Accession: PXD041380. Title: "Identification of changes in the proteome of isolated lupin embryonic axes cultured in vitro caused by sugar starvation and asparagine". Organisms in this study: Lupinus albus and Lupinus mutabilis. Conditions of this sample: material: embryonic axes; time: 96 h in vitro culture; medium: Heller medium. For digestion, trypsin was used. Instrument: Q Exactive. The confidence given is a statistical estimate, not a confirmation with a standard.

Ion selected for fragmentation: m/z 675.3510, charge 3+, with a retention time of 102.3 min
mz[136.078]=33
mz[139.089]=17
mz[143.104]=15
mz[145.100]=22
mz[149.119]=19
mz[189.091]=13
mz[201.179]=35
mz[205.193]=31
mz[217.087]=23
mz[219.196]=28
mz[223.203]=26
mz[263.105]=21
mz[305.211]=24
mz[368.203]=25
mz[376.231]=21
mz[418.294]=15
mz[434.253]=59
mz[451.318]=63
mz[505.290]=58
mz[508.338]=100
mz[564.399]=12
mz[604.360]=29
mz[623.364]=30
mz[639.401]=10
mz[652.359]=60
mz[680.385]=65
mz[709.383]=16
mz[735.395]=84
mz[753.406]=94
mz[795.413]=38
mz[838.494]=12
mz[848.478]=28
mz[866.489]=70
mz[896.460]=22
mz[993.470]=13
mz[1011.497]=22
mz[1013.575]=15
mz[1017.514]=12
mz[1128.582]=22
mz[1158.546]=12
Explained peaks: 451.32 -> y1 | 508.34 -> y2 | 623.36 -> y3 | 680.39 -> y4 | 795.41 -> y5 | 896.46 -> y6 | 1158.55 -> y8 | 434.25 -> b1 | 505.29 -> b2 | 652.36 -> b3 | 753.41 -> b4 | 866.49 -> b5 | 1128.58 -> b7 | 993.47 -> y7-H2O | 735.40 -> b4-H2O | 848.48 -> b5-H2O | 838.49 -> a5 | 305.21 -> whole tag
Likeliest peptide: (itraq8)-EAFTLFDTDGDGK(itraq8) 0.99
Mods: an iTRAQ 8-plex tag on the N-terminus and an iTRAQ 8-plex tag on K13
Formula: C76[13C]14H138N20[15N]2O30
Theoretical neutral mass: 2023.0360 Da
Precursor mass error: -2.4 ppm
Matched intensity: 65%
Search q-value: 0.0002